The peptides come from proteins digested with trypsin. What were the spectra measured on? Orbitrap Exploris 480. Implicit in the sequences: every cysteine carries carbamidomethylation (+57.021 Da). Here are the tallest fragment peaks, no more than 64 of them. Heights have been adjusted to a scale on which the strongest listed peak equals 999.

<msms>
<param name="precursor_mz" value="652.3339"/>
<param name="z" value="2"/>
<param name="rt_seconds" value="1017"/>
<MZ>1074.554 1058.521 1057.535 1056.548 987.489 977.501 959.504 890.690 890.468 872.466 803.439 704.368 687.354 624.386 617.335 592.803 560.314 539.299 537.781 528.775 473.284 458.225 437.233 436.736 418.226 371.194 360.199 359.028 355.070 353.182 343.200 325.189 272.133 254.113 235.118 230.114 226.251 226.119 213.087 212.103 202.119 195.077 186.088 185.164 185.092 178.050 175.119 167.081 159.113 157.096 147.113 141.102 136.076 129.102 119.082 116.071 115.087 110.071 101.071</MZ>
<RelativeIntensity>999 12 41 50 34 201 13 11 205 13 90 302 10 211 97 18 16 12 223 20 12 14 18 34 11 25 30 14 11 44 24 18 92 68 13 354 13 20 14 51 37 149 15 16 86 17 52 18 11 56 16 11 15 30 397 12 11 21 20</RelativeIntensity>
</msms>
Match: TQPSSVSGSLGQR
Certainty: firm
Modifications: none
Explained intensity: 70%
Cleavages seen: 10 of 12
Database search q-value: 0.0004
Marked peaks:
101.071: immonium Q
157.096: internal-PS-CO
167.081: internal-PS-H2O
175.119: y1
185.092: internal-PS
186.088: internal-GQ
202.119: a2
212.103: b2-H2O
213.087: b2-NH3
226.119: internal-QP
230.114: b2
360.199: y3
371.194: internal-PSSV
436.736: y9-H2O²⁺
458.225: internal-PSSVS
473.284: y4
528.775: y11-H2O²⁺
537.781: y11²⁺
560.314: y5
592.803: y12-H2O²⁺
617.335: y6
704.368: y7
803.439: y8
872.466: y9-H2O
890.468: y9
977.501: y10
1056.548: y11-H2O
1057.535: y11-NH3
1074.554: y11